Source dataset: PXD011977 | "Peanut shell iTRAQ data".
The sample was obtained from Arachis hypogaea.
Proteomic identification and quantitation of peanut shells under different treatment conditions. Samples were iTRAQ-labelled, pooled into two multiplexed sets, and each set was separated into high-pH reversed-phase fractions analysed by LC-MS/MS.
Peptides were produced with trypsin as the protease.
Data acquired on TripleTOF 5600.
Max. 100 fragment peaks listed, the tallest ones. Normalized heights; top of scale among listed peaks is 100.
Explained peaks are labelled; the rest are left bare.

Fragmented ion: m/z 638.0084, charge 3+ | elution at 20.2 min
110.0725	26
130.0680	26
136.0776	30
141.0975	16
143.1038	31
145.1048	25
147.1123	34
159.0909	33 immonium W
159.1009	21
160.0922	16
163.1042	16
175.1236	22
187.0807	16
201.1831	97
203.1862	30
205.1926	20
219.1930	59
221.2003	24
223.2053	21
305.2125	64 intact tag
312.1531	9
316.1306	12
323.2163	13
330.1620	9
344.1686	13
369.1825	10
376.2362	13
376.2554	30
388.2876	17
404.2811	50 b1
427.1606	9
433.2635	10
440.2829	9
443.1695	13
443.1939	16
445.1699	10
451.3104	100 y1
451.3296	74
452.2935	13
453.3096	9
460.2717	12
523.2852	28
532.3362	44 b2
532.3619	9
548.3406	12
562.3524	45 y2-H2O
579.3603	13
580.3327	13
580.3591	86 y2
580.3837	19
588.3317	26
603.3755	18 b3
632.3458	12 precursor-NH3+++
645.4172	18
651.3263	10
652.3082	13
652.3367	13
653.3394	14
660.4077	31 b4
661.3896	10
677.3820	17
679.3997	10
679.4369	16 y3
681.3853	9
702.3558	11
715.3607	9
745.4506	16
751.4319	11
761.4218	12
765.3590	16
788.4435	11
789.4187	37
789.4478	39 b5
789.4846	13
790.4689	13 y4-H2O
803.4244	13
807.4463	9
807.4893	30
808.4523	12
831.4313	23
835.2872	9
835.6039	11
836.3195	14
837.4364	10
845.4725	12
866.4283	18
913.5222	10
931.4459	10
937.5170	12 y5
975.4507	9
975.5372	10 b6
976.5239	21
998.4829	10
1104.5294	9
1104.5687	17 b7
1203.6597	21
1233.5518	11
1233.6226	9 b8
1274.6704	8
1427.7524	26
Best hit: [iTRAQ8plex]-VQAGEWEEVEK[iTRAQ8plex]
Reliability: 0.99
Modifications: an iTRAQ 8-plex tag on the N-terminus and an iTRAQ 8-plex tag on K11
Molecular formula: C71[13C]14H134N20[15N]2O27
Calculated monoisotopic mass: 1911.0199 Da
Mass error: -8.6 ppm
Intensity explained: 29%
Bonds covered: 10 of 10